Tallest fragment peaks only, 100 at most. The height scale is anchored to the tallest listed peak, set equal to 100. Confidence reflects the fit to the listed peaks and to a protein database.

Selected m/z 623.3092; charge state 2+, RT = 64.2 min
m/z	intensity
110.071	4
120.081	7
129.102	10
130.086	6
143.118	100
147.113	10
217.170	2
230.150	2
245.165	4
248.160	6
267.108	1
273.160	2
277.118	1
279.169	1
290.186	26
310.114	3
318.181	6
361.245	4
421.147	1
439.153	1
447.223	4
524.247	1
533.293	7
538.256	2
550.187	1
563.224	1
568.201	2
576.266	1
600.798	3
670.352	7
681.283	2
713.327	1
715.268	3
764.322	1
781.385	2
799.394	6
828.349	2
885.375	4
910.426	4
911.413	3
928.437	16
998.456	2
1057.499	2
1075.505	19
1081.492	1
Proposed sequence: [Carbamidomethyl]-IFEEHGDLTK
Conf.: 75%
Runners-up: other (25%)
Neutral mass: 1244.604 Da
Fragment annotation:
110.071 → immonium H
120.081 → immonium F
129.102 → y1-H2O
130.086 → y1-NH3
143.118 → a1
147.113 → y1
230.150 → y2-H2O
248.160 → y2
267.108 → EH internal
277.118 → FE internal
290.186 → a2
310.114 → HGD internal
318.181 → b2
361.245 → y3
447.223 → b3
533.293 → y5
538.256 → y9^2+
576.266 → b4
670.352 → y6
713.327 → b5
781.385 → y7-H2O
799.394 → y7
885.375 → b7
910.426 → y8-H2O
911.413 → y8-NH3
928.437 → y8
998.456 → b8
1057.499 → y9-H2O
1075.505 → y9
1081.492 → b9-H2O

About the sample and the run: The origin of the sample is Homo sapiens. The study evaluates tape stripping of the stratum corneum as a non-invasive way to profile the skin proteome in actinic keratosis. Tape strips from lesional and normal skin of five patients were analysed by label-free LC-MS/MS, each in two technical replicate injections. Sample details: material: skin stratum corneum (tape strip); clinical group: actinic keratosis lesion. The protein sample was treated with trypsin for digestion. Measured on Q Exactive (HCD).